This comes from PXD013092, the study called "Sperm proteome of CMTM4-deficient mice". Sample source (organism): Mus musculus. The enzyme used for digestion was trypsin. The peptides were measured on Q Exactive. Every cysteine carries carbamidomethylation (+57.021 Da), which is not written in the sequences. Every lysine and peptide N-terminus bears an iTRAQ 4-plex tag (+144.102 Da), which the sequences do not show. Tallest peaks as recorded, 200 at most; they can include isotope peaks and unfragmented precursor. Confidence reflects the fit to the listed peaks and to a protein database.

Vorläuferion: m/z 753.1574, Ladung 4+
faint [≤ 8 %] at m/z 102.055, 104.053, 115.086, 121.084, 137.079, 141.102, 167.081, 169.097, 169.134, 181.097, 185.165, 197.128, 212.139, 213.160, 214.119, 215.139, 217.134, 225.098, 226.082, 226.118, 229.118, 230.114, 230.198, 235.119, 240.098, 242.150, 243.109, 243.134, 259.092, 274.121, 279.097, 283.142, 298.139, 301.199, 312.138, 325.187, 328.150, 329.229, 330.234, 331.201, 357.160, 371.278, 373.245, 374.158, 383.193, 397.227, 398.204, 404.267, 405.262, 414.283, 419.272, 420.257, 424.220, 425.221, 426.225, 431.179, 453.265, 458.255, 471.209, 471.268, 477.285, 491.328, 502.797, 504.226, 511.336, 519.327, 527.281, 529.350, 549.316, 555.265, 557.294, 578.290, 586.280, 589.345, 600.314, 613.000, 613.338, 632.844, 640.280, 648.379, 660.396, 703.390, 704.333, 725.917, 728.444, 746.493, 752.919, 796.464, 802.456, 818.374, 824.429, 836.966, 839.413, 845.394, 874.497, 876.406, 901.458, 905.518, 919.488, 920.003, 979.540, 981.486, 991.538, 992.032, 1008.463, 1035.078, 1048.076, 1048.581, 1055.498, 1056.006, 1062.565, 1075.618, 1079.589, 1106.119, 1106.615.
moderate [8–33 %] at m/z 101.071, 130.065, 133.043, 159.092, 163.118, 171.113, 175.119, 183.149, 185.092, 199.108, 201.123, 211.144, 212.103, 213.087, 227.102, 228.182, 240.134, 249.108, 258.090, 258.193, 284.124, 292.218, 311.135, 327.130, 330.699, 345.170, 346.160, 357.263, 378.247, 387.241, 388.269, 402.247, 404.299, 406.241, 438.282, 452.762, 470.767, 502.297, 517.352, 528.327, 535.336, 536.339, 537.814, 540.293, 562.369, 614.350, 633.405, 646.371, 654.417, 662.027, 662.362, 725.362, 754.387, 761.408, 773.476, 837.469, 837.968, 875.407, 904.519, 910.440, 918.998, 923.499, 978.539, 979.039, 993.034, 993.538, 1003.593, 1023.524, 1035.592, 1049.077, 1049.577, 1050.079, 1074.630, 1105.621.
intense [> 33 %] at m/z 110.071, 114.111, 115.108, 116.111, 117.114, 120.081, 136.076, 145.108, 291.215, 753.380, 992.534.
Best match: KNEIMVAPDKDYFLIVIQNPTE - fairly high, 90%
Modifications: only the fixed ones; Formula: C129[13C]9H221N30[15N]3O39S; Calculated mass: 3008.6258 Da; Precursor mass error: -8.4 ppm; Matched intensity: 40%; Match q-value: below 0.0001; Source protein: Dynein light chain roadblock-type 1 (Dynlrb1, P62627); Position in protein: 75-96; Taxon: Mus musculus; Precursor neutral mass: 3008.600 Da
Matched peaks: 101.071: imm(Q); 102.055: imm(E); 104.053: imm(M); 114.111: reporter; 115.108: reporter; 116.111: reporter; 117.114: reporter; 120.081: imm(F); 121.084: imm(F) M+1; 136.076: imm(Y); 137.079: imm(Y) M+1; 145.108: intact tag; 249.108: y(2)+; 284.124: internal-APD; 328.150: y(3)-H2O+; 330.699: b(3)++; 331.201: b(3)++ M+1; 346.160: y(3)+; 383.193: internal-VAPD; 387.241: b(4)++; 424.220: internal-YFL; 452.762: b(5)++; 453.265: b(5)++ M+1; 502.297: b(6)++; 502.797: b(6)++ M+1; 537.814: b(7)++; 600.314: internal-PDKD; 613.000: b(12)+++; 613.338: b(12)+++ M+1; 660.396: b(3)+; 662.027: b(13)+++; 662.362: b(13)+++ M+1; 773.476: b(4)+; 837.469: b(11)++; 837.968: b(11)++ M+1; 904.519: b(5)+; 905.518: b(5)+ M+1; 910.440: internal-PDKDYF; 918.998: b(12)++; 992.534: b(13)++; 993.034: b(13)++ M+1; 993.538: b(13)++ M+2; 1003.593: b(6)+; 1049.077: b(14)++; 1049.577: b(14)++ M+1; 1050.079: b(14)++ M+2; 1074.630: b(7)+; 1105.621: b(15)++; 1106.119: b(15)++ M+1; 1106.615: b(15)++ M+2